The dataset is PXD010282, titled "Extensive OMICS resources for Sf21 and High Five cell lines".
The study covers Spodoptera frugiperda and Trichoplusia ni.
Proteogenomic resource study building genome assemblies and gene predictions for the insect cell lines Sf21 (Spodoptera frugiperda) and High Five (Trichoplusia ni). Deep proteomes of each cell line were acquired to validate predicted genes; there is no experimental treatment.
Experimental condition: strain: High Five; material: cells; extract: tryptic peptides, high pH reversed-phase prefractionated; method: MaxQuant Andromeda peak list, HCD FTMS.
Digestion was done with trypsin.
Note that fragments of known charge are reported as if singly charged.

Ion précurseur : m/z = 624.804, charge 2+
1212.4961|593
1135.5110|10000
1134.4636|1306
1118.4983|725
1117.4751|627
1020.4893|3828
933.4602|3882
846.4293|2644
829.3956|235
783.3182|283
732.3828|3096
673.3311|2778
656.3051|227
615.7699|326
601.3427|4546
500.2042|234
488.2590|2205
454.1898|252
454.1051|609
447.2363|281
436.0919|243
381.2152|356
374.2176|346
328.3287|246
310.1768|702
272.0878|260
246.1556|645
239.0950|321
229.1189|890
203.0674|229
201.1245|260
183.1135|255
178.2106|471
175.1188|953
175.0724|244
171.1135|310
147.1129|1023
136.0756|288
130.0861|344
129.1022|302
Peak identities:
| m/z | ion |
|---|---|
| 175.12 | y1 |
| 246.16 | y2 |
| 374.22 | y3 |
| 488.26 | y4 |
| 601.34 | y5 |
| 732.38 | y6 |
| 846.43 | y7 |
| 933.46 | y8 |
| 1020.49 | y9 |
| 1135.51 | y10 |
| 229.12 | b2 |
| 829.40 | y7-NH3 |
| 1118.50 | y10-NH3 |
| 500.20 | b5-NH3 |
| 201.12 | a2 |
| 175.07 | int. SS |
| 203.07 | int. N[+0.9840]S |
Rank 1: IN[+0.9840]SSNMLNQAR
ID confidence: 99%
Molecular formula: C49H85N17O19S; Calculated monoisotopic mass: 1247.5928 Da; Intensity explained: 74%; Backbone bonds with an ion: 10 of 10; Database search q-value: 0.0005; Taxon: Trichoplusia ni; Measured neutral mass: 1247.593 Da; Order not fixed by the main ion series: none